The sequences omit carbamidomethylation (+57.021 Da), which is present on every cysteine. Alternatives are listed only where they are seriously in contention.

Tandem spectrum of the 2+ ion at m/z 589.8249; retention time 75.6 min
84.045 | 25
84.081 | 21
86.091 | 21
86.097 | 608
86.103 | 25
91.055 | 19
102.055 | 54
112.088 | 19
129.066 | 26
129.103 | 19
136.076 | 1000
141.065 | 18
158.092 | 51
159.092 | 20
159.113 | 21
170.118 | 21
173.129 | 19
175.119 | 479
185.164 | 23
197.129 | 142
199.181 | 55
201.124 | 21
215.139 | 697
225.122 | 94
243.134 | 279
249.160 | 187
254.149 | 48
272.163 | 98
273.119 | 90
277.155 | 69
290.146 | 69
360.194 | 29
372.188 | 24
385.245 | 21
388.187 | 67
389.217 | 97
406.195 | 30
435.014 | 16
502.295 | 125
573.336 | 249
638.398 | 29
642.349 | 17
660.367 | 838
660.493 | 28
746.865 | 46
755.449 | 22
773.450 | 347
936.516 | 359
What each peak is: 175.119 y1 +R, 290.146 y2 +D, 389.217 y3 +V, 502.295 y4 +L, 573.336 y5 +A, 660.367 y6 +S, 773.450 y7 +L, 936.516 y8 +Y, 243.134 b2 +EL, 406.195 b3 +Y, 158.092 y1-NH3, 273.119 y2-NH3, 372.188 y3-NH3, 225.122 b2-H2O, 388.187 b3-H2O, 102.055 a1, 215.139 a2, 173.129 LS-CO internal, 201.124 LS internal, 249.160 LY-CO internal, 254.149 LSA-H2O internal, 272.163 LSA internal, 277.155 LY internal, 385.245 LSAL internal, 84.045 imm(E-H2O), 86.097 imm(L/I), 112.088 imm(R-NH3), 136.076 imm(Y)
Shortlist:
1. ELYLSALVDR | 0.99
Modified residues: none | Theoretical neutral mass: 1177.6343 Da | Matched intensity: 91% | Neutral mass: 1177.635 Da

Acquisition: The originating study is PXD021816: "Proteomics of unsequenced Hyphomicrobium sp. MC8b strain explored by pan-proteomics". Material from Hyphomicrobium sp. MC8b was analysed. Sample conditions: strain: MC8b; material: cells; medium: mineral minimal medium; time: exponential phase; genome: PRJEB40967. Digestion was done with trypsin. The instrument in this experiment was Q Exactive HF.